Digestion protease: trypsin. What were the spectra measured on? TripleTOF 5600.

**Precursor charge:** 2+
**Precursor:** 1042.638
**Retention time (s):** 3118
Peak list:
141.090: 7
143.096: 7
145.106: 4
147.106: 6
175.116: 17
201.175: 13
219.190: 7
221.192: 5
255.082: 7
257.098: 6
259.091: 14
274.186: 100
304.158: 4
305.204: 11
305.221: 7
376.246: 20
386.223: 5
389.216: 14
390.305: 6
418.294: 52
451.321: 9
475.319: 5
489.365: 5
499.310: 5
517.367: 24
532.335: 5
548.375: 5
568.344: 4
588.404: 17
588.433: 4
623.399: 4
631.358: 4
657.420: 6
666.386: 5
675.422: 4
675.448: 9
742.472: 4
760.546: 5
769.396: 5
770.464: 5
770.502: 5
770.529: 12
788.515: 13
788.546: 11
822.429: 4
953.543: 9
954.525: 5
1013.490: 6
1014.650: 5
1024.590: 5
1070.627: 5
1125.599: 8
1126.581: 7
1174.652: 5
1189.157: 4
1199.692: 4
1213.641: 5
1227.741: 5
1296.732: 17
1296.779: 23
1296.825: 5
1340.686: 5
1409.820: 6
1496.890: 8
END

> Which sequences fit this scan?
- [+304.2054]-LVASLPEGGVLLLEN[+0.9840]VR | 0.99

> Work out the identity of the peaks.
175.12 = y1, 274.19 = y2, 389.22 = y3, 390.31 = a1, 418.29 = b1, 489.37 = a2, 517.37 = b2, 588.40 = b3, 657.42 = b4-H2O, 675.42 = b4, 770.50 = b5-H2O, 788.52 = b5, 1070.63 = y10, 1227.74 = b10, 1296.73 = y12, 1409.82 = y13